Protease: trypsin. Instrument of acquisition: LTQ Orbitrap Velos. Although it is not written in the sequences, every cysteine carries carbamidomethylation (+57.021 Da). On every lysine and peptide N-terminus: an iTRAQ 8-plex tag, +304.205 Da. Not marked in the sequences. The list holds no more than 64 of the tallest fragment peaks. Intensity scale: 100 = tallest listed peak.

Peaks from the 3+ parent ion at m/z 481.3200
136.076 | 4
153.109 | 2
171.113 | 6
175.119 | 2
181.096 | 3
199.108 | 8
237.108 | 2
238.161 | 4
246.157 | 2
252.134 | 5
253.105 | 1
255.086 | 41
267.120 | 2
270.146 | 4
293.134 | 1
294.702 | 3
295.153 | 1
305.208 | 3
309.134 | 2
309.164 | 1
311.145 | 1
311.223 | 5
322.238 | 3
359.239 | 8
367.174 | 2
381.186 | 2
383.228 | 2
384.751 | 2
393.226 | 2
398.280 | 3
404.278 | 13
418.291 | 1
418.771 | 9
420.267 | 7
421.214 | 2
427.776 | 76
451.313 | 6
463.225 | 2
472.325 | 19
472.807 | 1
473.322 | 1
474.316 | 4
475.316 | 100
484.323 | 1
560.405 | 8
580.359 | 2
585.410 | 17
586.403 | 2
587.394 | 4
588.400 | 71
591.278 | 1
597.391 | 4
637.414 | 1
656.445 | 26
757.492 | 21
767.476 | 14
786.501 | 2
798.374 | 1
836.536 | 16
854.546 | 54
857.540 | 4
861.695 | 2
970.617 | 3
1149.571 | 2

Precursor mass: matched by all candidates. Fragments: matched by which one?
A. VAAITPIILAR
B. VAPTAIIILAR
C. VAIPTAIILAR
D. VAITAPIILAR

Answer: C (VAIPTAIILAR). Matched b and y ion counts: 10 for A, 10 for B, 16 for C and 13 for D.

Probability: 0.99
Annotated peaks:
175.12 → y1 +R
246.16 → y2 +A
359.24 → y3 +L
472.33 → y4 +I
585.41 → y5 +I
656.45 → y6 +A
757.49 → y7 +T
854.55 → y8 +P
427.78 → y8^2+
484.32 → y9^2+ +I
404.28 → b1 +V
475.32 → b2 +A
588.40 → b3 +I
786.50 → b5 +PT
857.54 → b6 +A
970.62 → b7 +I
836.54 → y8-H2O
418.77 → y8-H2O^2+
560.41 → a3
171.11 → PT-CO internal
181.10 → PT-H2O internal
199.11 → PT internal
252.13 → PTA-H2O internal
270.15 → PTA internal
383.23 → AIPT internal